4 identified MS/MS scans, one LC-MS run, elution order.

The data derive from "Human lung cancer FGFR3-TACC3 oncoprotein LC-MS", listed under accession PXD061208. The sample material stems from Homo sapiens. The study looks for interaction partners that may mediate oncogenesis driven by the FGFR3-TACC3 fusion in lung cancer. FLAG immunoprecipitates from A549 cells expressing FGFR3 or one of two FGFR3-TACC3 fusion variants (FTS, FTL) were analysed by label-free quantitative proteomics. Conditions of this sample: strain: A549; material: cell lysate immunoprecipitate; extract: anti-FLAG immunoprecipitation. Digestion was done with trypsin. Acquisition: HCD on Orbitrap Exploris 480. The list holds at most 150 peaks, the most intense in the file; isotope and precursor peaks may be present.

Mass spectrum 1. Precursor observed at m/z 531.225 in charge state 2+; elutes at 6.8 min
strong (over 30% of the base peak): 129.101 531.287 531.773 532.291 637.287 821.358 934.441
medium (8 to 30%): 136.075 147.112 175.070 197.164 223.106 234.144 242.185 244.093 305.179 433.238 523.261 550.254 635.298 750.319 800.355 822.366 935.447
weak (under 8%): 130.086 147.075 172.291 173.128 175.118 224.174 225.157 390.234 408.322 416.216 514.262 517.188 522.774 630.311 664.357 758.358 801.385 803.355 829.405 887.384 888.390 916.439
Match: SSSYSGSGSSR - 0.99
Calculated monoisotopic mass: 1060.4421 Da | Source protein: Zinc finger CCCH domain-containing protein 18 (ZC3H18, Q86VM9) | Position in protein: 561-571
Ion assignments:
136.075: Y immonium
147.075: a2
175.070: b2
175.118: y1
244.093: b3-H2O
550.254: y6
637.287: y7
800.355: y8
887.384: y9
888.390: y9 13C
Looks chimeric with: KLADSDQASK/2 at m/z 531.77, with y1 147.112, y2 234.144, b2 242.185, y3 305.179, y4 433.238, b6 630.311, y6 635.298, y7 750.319, y8 821.358, b8 829.405, b9 916.439, y9 934.441

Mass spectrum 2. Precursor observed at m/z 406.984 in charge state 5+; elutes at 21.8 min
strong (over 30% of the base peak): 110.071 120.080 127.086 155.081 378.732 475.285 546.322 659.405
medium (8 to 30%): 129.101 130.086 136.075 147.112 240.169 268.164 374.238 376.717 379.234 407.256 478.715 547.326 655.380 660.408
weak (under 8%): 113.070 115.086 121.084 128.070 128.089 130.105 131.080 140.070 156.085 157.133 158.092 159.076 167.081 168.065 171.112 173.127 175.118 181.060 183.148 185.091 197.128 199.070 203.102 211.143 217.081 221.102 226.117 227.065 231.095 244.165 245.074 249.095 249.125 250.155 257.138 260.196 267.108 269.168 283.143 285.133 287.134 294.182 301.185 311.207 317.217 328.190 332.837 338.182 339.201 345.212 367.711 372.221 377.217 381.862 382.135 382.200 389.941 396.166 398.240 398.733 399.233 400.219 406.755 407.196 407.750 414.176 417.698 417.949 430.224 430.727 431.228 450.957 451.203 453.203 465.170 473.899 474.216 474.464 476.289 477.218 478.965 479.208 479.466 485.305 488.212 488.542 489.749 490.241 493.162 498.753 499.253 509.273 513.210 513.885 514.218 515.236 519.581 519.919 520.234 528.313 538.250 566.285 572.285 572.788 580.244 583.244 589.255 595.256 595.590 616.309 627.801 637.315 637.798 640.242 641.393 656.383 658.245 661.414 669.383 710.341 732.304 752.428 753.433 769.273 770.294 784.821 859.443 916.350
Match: TEDEHFEFHSRPC[+71.0371]PTK - 0.90
Source protein: Targeting protein for Xklp2 (TPX2, Q9ULW0) | Position in protein: 450-465
Ion assignments:
110.071: H immonium
120.080: F immonium
121.084: F immonium 13C
129.101: y1-H2O
130.086: y1-NH3
130.105: y1-H2O 13C
147.112: y1
203.102: a2
231.095: b2
328.190: y3-NH3
332.837: y8³⁺
345.212: y3
381.862: y9³⁺
382.200: y9³⁺ 13C
430.224: y7²⁺
430.727: y7²⁺ 13C
431.228: y7²⁺ 13C2
473.899: y11³⁺
489.749: y8-H2O²⁺
490.241: y8-NH3²⁺
498.753: y8²⁺
499.253: y8²⁺ 13C
519.581: y12³⁺
519.919: y12³⁺ 13C
572.285: y9²⁺
572.788: y9²⁺ 13C
595.256: b14³⁺
595.590: b14³⁺ 13C
616.309: y5
627.801: y10-H2O²⁺
710.341: y11²⁺
859.443: y7
Looks chimeric with: GPLATGGIK/2 at m/z 407.24, with b2 155.081, y2 260.196, b3 268.164, y3 317.217, b4 339.201, y4 374.238, y5 475.285, y6 546.322, y7 659.405

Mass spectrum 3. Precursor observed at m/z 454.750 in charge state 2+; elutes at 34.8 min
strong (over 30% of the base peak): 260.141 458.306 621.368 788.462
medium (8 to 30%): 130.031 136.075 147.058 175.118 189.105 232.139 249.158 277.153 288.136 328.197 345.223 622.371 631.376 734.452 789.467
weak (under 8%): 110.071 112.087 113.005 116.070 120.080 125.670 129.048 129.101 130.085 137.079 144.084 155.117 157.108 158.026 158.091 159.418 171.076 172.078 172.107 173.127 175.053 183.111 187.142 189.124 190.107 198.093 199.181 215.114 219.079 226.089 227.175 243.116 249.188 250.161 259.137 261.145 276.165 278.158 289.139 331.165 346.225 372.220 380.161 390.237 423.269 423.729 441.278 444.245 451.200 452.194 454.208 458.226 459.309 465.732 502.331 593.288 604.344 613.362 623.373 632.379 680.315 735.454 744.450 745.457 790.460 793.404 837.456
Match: C[+71.0371]LYLIGR - 0.90
Source protein: Unconventional myosin-Ie (MYO1E, Q12965) | Position in protein: 790-796
Ion assignments:
112.087: R-NH3 immonium
136.075: Y immonium
137.079: Y immonium 13C
147.058: a1
157.108: y1-H2O
158.091: y1-NH3
175.118: y1
199.181: internal-LI-CO
215.114: y2-NH3
227.175: internal-LI
232.139: y2
249.158: internal-LY-CO
250.161: internal-LY-CO 13C
260.141: a2
261.145: a2 13C
277.153: internal-LY
278.158: internal-LY 13C
288.136: b2
289.139: b2 13C
328.197: y3-NH3
345.223: y3
346.225: y3 13C
390.237: internal-LYL
441.278: y4-NH3
451.200: b3
458.306: y4
459.309: y4 13C
604.344: y5-NH3
621.368: y5
622.371: y5 13C
623.373: y5 13C2
734.452: y6
735.454: y6 13C

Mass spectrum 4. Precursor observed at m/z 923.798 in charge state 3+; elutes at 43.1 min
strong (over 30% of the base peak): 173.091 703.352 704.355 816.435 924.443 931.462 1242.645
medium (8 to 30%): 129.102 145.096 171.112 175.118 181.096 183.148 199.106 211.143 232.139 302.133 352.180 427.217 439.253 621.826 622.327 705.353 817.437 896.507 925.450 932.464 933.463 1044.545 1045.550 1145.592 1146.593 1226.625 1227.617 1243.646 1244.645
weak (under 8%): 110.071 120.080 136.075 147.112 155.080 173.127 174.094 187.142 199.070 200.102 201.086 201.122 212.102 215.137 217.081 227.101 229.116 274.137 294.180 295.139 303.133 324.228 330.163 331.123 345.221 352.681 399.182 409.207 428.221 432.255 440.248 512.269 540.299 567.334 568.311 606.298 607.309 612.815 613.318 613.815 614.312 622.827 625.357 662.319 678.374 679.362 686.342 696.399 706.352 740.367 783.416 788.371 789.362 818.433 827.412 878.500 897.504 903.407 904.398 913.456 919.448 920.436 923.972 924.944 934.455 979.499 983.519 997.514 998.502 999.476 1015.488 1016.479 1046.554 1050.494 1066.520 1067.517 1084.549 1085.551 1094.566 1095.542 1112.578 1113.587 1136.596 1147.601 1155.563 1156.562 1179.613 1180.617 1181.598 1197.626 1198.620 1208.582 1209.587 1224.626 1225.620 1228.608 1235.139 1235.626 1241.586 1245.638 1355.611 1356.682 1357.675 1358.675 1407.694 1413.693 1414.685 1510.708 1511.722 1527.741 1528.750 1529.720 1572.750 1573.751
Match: TAEPLLDKESISENPTLDLPC[+71.0371]SIGR - 0.90
Source protein: Metal-response element-binding transcription factor 2 (MTF2, Q9Y483) | Position in protein: 417-441
Ion assignments:
145.096: a2
155.080: b2-H2O
171.112: internal-IG
173.091: b2
173.127: internal-SI-CO
174.094: b2 13C
175.118: y1
181.096: internal-PT-H2O
183.148: internal-PL-CO
187.142: internal-TL-CO
199.070: internal-ES-H2O
199.106: internal-PT
201.086: internal-AE
201.122: internal-SI
211.143: internal-PL
212.102: internal-NP
215.137: internal-TL
217.081: internal-ES
227.101: internal-EP
229.116: internal-LD
232.139: y2
274.137: a3
295.139: y5-NH3²⁺
302.133: b3
324.228: internal-PLL
330.163: internal-ESI
331.123: internal-SEN
345.221: y3
352.180: y6²⁺
352.681: y6²⁺ 13C
399.182: b4
427.217: internal-PTLD
428.221: internal-PTLD 13C
432.255: y4
439.253: internal-PLLD
512.269: b5
540.299: internal-PTLDL
606.298: y5
612.815: y11-H2O²⁺
613.318: y11-NH3²⁺
621.826: y11²⁺
622.327: y11²⁺ 13C
622.827: y11²⁺ 13C2
625.357: b6
703.352: y6
704.355: y6 13C
705.353: y6 13C2
706.352: y6 13C3
816.435: y7
817.437: y7 13C
913.456: y8-H2O
931.462: y8
932.464: y8 13C
933.463: y8 13C2
979.499: b9-H2O
997.514: b9
1044.545: y9
1045.550: y9 13C
1046.554: y9 13C2
1084.549: b10
1085.551: b10 13C
1145.592: y10
1146.593: y10 13C
1147.601: y10 13C2
1179.613: b11-H2O
1180.617: b11-H2O 13C
1197.626: b11
1198.620: b11 13C
1224.626: y11-H2O
1225.620: y11-NH3
1242.645: y11
1243.646: y11 13C
1244.645: y11 13C2
1245.638: y11 13C3
1356.682: y12
1357.675: y12 13C
1358.675: y12 13C2
1413.693: b13
1414.685: b13 13C
1510.708: b14-NH3
1511.722: b14-NH3 13C
1527.741: b14
1528.750: b14 13C
1572.750: y14
1573.751: y14 13C